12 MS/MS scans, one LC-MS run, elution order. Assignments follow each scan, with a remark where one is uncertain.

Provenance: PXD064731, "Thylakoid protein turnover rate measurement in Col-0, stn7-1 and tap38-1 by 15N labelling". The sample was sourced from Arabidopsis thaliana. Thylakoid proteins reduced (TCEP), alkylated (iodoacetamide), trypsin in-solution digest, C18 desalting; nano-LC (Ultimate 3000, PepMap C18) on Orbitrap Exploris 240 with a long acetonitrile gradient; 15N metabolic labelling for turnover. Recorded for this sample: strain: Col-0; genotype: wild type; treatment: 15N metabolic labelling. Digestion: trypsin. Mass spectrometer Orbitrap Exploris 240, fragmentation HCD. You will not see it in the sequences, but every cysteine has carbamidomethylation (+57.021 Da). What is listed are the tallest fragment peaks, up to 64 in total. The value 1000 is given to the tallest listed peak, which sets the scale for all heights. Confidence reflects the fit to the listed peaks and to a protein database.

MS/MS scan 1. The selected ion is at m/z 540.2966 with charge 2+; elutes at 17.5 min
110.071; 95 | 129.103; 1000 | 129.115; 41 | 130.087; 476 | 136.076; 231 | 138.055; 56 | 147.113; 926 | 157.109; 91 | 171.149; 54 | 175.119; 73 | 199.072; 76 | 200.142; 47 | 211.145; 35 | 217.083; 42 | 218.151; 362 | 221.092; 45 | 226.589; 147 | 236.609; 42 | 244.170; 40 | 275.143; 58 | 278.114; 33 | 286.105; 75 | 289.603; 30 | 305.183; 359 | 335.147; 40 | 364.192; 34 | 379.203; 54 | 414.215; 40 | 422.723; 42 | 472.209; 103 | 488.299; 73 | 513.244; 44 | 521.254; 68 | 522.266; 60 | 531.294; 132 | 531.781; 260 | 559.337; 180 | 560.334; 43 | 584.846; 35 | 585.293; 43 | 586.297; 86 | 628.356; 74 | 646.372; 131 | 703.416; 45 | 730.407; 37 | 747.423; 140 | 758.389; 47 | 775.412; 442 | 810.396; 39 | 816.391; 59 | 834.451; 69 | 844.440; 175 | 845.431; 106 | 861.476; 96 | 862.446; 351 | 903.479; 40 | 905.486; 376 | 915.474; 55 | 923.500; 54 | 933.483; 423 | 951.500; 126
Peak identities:
129.103,y1-H2O
129.115,a1
130.087,y1-NH3
147.113,y1
199.072,SE-H2O internal
200.142,y2-H2O
217.083,SE internal
218.151,y2
305.183,y3
379.203,b7-H2O 2+
422.723,b8-H2O 2+
488.299,b4
521.254,y5
531.294,parent-H2O 2+
531.781,parent-NH3 2+
559.337,b5
628.356,b6-H2O
646.372,b6
758.389,b7-NH3
775.412,b7
810.396,y8
834.451,a8
844.440,b8-H2O
862.446,b8
905.486,y9-H2O
915.474,b9-H2O
933.483,b9
Ranking:
* RLFAASESAK, probability 99%
Modifications: none | Error: +1.4 ppm | Neutral mass: 1078.579 Da

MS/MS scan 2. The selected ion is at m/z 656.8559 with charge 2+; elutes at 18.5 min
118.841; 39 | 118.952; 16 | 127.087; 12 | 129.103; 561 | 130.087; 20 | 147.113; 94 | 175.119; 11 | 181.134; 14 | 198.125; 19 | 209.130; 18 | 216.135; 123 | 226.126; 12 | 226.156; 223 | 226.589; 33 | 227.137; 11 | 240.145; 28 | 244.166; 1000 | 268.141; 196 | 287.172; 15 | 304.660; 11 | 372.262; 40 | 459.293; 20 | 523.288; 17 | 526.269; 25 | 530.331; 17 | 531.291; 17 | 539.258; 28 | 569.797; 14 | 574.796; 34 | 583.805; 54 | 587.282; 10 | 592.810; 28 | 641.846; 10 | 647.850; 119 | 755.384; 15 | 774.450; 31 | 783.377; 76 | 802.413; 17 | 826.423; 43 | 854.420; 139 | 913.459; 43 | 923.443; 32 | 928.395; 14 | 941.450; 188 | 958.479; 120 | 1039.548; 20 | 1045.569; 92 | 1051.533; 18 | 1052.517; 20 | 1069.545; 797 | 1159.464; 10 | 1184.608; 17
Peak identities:
129.103,y1-H2O
130.087,y1-NH3
147.113,y1
198.125,SK-H2O internal
216.135,SK internal
226.156,y2-H2O
227.137,y2-NH3
240.145,a2
244.166,y2
268.141,b2
287.172,ASK internal
372.262,y3
459.293,y4
523.288,y10 2+
526.269,b10-H2O 2+
530.331,y5
531.291,PFASK internal
539.258,b5
574.796,b11-H2O 2+
583.805,b11 2+
587.282,PSSPFA internal
647.850,parent-H2O 2+
755.384,a7
774.450,y7
783.377,b7
826.423,a8
854.420,b8
913.459,a9
923.443,b9-H2O
941.450,b9
1045.569,y10
1051.533,b10-H2O
1052.517,b10-NH3
1069.545,b10
Ranking:
* [-17.0265]-QRPSSPFASKPK, probability 99%
Modifications: cyclisation to pyroglutamate on the N-terminus | Error: +2.8 ppm | Neutral mass: 1311.697 Da

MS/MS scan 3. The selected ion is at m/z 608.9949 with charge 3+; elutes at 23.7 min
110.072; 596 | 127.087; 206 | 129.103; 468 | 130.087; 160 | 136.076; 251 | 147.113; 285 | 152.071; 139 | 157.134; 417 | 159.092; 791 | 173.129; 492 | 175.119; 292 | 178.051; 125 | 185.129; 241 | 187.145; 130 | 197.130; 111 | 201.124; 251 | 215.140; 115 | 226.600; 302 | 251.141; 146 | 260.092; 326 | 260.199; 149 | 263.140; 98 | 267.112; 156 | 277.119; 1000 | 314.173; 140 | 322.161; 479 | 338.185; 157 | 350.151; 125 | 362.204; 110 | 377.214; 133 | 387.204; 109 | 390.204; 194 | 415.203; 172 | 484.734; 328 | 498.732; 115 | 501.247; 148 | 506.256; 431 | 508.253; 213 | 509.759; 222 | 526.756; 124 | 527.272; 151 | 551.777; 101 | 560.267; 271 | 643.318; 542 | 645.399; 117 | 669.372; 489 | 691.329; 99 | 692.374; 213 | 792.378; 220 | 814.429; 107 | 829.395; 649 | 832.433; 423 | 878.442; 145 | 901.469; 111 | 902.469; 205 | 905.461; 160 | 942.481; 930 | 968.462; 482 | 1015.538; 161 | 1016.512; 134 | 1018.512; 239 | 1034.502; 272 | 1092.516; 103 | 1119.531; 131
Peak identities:
110.072,imm H
129.103,y1-H2O
130.087,y1-NH3
136.076,imm Y
147.113,y1
187.145,a2
197.130,b2-H2O
215.140,b2
362.204,y3
498.732,b9 2+
645.399,y6
Ranking:
* LTAYHESGHAIVALNTK, probability 90%
Modifications: none | Error: +5.4 ppm | Neutral mass: 1823.963 Da

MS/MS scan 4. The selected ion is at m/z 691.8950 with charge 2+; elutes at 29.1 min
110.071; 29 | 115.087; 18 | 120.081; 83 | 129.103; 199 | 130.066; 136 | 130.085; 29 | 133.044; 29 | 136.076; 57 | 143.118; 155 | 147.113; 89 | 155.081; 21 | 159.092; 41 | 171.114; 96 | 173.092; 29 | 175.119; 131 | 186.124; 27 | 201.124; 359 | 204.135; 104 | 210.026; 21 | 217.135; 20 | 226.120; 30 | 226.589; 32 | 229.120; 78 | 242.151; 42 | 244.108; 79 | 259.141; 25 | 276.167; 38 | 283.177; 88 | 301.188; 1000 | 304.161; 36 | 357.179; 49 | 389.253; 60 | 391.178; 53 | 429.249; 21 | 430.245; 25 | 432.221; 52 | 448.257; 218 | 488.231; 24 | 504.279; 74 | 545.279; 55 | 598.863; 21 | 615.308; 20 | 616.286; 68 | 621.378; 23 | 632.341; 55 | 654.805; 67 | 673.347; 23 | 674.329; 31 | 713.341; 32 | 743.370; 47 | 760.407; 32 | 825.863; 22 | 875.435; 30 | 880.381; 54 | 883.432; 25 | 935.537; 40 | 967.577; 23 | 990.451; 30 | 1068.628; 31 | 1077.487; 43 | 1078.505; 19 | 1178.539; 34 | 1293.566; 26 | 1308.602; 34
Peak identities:
110.071,imm H
120.081,imm F
129.103,y1-H2O
130.085,y1-NH3
147.113,y1
186.124,y2-H2O
204.135,y2
430.245,y4-H2O
448.257,y4
598.863,y11 2+
935.537,b9
967.577,y9
1068.628,y10
Ranking:
* ADKTGIVHIPFGK, probability 85%
* another sequence or form, probability 15%
Modifications: none | Error: +2.6 ppm | Neutral mass: 1381.775 Da

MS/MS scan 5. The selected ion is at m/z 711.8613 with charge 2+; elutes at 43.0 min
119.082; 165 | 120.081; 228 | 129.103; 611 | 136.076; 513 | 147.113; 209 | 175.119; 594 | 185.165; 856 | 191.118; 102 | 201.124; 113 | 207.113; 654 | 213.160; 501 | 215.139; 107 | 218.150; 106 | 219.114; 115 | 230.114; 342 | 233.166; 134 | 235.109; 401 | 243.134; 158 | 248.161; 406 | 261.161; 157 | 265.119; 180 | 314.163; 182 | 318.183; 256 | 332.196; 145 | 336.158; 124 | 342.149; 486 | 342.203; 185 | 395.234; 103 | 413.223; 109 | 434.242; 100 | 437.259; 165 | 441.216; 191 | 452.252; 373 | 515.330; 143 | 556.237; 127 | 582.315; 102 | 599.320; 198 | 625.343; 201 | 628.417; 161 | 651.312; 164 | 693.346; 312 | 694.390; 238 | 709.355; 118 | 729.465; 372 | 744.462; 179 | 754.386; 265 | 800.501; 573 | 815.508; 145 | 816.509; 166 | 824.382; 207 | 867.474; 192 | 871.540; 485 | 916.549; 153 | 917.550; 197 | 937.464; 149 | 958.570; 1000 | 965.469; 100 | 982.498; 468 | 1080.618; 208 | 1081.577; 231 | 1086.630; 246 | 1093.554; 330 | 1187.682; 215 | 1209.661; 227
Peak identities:
201.124,y2-NH3
218.150,y2
332.196,y3
342.149,b3
413.223,a4
434.242,y8 2+
441.216,b4
556.237,b5
582.315,y11-NH3 2+
625.343,y6
651.312,b6-H2O
754.386,y7
867.474,y8
965.469,y9-NH3
982.498,y9
1081.577,y10
Ranking:
* [-17.0265]-QMVVDIEGHVNKA, probability 99%
Modifications: cyclisation to pyroglutamate on the N-terminus | Error: +7.5 ppm | Neutral mass: 1421.708 Da

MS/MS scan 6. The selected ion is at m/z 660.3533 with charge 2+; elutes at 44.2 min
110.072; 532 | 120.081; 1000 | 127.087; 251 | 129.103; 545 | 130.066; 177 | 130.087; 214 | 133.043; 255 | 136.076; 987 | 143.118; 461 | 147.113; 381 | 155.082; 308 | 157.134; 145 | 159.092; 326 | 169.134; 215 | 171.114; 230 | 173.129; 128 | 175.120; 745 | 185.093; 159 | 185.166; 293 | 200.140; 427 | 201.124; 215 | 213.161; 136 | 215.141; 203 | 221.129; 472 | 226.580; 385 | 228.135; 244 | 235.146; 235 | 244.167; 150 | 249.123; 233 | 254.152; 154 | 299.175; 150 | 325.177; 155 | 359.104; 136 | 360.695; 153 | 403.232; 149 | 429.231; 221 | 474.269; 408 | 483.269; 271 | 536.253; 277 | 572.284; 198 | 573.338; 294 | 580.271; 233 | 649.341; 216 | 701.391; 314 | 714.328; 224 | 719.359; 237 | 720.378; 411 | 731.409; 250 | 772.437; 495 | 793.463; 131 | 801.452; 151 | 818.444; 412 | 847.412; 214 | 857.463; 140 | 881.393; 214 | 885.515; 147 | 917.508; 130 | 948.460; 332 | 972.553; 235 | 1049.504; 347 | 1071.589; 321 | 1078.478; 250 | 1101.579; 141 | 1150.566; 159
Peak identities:
120.081,imm F
175.120,y1
221.129,a2
249.123,b2
731.409,y7
818.444,y8
917.508,y9
1071.589,y11
Ranking:
* TFGPVSTADIVGR, probability 90%
Modifications: none | Error: +3.0 ppm | Neutral mass: 1318.692 Da
Likely also present: HGNVQLACESLAQVALDR/3 at m/z 661.00, with y3 403.232, y4 474.269, y5 573.338, b6 649.341, y7 772.437, y8 885.515, y9 972.553

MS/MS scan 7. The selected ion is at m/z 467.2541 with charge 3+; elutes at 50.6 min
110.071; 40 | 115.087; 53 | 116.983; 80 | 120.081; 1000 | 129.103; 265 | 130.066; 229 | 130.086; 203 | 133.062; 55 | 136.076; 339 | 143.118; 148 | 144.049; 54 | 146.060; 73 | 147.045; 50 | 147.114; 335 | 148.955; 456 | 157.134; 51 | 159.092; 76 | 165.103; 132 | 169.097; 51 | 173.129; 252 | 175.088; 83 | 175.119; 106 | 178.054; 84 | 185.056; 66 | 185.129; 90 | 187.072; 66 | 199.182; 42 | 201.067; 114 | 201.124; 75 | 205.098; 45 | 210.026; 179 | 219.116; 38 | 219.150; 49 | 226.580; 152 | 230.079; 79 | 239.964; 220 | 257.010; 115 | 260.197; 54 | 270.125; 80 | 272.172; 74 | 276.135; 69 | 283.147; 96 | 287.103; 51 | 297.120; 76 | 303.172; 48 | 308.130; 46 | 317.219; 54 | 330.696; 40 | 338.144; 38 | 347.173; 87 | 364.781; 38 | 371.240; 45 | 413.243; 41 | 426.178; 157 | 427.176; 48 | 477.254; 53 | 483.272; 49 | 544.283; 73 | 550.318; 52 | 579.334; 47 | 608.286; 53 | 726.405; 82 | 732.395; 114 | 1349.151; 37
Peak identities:
110.071,imm H
120.081,imm F
175.119,y1
272.172,y2
276.135,b2
371.240,y3
413.243,y7 2+
579.334,y5
726.405,y6
Ranking:
* FQIGEVFAHVPR, probability 99%
Modifications: none | Error: -0.2 ppm | Neutral mass: 1398.740 Da

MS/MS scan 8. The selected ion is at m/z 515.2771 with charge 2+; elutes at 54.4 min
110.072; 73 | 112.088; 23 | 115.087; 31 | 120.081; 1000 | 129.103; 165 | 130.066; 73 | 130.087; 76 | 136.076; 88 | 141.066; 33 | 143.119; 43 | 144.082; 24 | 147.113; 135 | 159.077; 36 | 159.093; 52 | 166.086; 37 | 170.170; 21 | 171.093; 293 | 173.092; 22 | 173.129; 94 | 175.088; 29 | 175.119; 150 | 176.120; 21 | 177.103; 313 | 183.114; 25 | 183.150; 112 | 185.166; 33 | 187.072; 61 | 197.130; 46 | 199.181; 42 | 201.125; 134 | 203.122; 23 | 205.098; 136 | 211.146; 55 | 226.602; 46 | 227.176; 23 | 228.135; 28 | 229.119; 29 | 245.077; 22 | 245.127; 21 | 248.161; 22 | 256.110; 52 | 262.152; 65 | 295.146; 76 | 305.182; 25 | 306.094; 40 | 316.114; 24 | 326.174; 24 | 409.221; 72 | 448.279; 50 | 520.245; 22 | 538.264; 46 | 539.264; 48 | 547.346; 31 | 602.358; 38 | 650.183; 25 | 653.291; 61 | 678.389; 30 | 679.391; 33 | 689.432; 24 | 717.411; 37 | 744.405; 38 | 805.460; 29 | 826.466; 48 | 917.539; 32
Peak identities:
120.081,imm F
129.103,y1-H2O
130.087,y1-NH3
147.113,y1
177.103,a2
205.098,b2
248.161,y2
448.279,y4
547.346,y5
678.389,y6
Ranking:
* GFFMVSLTK, probability 99%
Modifications: none | Error: +3.1 ppm | Neutral mass: 1028.540 Da

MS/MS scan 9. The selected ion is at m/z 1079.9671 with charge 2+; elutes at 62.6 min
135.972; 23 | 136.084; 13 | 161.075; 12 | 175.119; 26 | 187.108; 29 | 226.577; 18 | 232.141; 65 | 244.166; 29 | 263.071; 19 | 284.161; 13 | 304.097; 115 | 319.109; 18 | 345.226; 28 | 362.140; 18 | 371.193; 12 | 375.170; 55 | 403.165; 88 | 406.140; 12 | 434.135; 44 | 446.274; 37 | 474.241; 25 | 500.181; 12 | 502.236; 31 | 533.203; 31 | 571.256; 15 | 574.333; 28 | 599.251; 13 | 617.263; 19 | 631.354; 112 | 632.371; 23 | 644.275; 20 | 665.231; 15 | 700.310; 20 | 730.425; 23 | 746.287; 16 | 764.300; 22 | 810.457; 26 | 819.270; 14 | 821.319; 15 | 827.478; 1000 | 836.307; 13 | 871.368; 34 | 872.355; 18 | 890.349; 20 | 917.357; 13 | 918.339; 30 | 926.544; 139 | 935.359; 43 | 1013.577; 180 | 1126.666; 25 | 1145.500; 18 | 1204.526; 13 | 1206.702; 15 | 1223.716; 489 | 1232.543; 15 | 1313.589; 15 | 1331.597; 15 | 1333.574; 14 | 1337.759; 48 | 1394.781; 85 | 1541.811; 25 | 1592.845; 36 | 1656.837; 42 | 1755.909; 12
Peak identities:
244.166,y2
284.161,b3-H2O
1204.526,y10
1333.574,y11
Ranking:
* STLDFDFEDENEGTWEPK, probability 60%
* another sequence or form, probability 40%
Neutral mass: 2157.920 Da
Likely also present: GMDVVDM[+15.9949]GNPLSVPVGGATLGR/2 at m/z 1079.54, with y1 175.119, y2 232.141, b3 304.097, y3 345.226, b4 403.165, y4 446.274, b5 502.236, y6 574.333, b6 617.263, y7 631.354, y8 730.425, b7 764.300, b8 821.319, y9 827.478, y10 926.544, b9 935.359, y11 1013.577, b11 1145.500, y13 1223.716, b13 1331.597, y14 1337.759, y15 1394.781, y16 1541.811, y17 1656.837, y18 1755.909

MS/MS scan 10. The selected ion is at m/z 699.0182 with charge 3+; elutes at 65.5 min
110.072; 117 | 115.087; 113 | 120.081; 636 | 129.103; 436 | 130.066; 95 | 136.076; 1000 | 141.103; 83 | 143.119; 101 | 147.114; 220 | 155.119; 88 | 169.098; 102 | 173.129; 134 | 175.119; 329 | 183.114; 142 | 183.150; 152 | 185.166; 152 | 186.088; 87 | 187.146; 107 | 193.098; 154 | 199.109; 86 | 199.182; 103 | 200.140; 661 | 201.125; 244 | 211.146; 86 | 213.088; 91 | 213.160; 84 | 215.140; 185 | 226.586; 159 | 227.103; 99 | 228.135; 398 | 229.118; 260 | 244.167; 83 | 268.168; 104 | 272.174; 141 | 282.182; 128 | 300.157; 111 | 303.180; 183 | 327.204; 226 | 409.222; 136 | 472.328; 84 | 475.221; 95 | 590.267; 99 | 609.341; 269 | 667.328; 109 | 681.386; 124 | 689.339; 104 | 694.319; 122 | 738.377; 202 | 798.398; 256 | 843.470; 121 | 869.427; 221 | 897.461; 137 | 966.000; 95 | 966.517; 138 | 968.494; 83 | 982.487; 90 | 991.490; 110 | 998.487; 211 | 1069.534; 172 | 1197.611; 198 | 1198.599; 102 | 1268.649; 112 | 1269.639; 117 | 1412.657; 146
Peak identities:
120.081,imm F
175.119,y1
201.125,a2
229.118,b2
300.157,b3
409.222,y3
609.341,y5
738.377,y6
869.427,y7
982.487,y18-H2O 2+
991.490,y18 2+
998.487,y8
1412.657,y12
Ranking:
* LDAAALKGEEVEMESLFSR, probability 98%
Modifications: none | Error: +1.2 ppm | Neutral mass: 2094.033 Da
Likely also present: NLVSLINAAGATAVGLSGHDGR/3 at m/z 698.38, with b2 228.135, b3 327.204, y9 897.461, y10 968.494, y13 1197.611, y14 1268.649

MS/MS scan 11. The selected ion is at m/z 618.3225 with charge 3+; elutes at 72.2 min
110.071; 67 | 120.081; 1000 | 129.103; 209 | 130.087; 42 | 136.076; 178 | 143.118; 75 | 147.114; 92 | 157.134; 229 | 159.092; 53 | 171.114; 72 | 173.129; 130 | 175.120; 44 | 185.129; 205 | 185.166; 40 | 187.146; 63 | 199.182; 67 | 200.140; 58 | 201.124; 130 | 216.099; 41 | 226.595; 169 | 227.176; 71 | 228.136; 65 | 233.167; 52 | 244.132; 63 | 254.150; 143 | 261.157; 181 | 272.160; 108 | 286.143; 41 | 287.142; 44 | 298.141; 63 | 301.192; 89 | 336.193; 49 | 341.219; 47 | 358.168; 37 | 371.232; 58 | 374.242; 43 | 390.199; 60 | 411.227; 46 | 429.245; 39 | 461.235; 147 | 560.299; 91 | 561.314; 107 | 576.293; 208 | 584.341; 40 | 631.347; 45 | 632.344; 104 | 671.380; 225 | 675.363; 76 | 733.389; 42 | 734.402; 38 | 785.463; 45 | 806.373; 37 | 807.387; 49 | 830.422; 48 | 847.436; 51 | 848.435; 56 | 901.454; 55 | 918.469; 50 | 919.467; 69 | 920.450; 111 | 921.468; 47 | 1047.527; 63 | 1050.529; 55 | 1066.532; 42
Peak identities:
136.076,imm Y
143.118,a2
171.114,b2
175.120,y1
576.293,y5
584.341,b6
671.380,b7
675.363,y6
920.450,y8
Ranking:
* IGSNVLSYVNMVCAGLR, probability 99%
Modifications: only the fixed ones | Error: +6.5 ppm | Neutral mass: 1851.946 Da

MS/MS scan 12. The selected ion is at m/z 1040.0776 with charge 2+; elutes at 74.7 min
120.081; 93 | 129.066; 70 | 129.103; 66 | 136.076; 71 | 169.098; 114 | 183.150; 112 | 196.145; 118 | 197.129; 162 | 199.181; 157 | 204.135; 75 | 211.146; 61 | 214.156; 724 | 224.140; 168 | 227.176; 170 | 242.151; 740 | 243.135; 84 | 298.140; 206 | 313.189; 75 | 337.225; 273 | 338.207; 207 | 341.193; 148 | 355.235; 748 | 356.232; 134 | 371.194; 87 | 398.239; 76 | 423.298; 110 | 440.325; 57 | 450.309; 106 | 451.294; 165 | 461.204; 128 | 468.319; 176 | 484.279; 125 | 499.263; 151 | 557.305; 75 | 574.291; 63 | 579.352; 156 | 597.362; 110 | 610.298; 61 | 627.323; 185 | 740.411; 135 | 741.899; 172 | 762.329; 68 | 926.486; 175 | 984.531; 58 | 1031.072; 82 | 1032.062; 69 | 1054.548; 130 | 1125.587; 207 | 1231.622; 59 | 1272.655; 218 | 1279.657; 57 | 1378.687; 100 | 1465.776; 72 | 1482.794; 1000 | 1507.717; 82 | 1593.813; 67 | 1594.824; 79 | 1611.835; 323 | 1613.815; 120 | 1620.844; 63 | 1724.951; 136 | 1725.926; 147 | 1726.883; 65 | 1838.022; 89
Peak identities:
120.081,imm F
129.103,y1-H2O
183.150,PI-CO internal
199.181,IL-CO internal
204.135,y2
211.146,PI internal
214.156,a2
224.140,b2-H2O
227.176,IL internal
242.151,b2
243.135,IE internal
337.225,b3-H2O
338.207,b3-NH3
341.193,y3
355.235,b3
440.325,a4
450.309,b4-H2O
451.294,b4-NH3
468.319,b4
499.263,y5
579.352,b5-H2O
597.362,b5
610.298,y6-NH3
627.323,y6
740.411,y7
741.899,y13 2+
926.486,y8
1031.072,parent-H2O 2+
1054.548,y9
1125.587,y10
1272.655,y11
1465.776,y13-NH3
1482.794,y13
1593.813,y14-H2O
1594.824,y14-NH3
1611.835,y14
1838.022,y16
Ranking:
* QILIEPIFAQWIQSAHGK, probability 99%
Modifications: none | Error: +4.5 ppm | Neutral mass: 2078.141 Da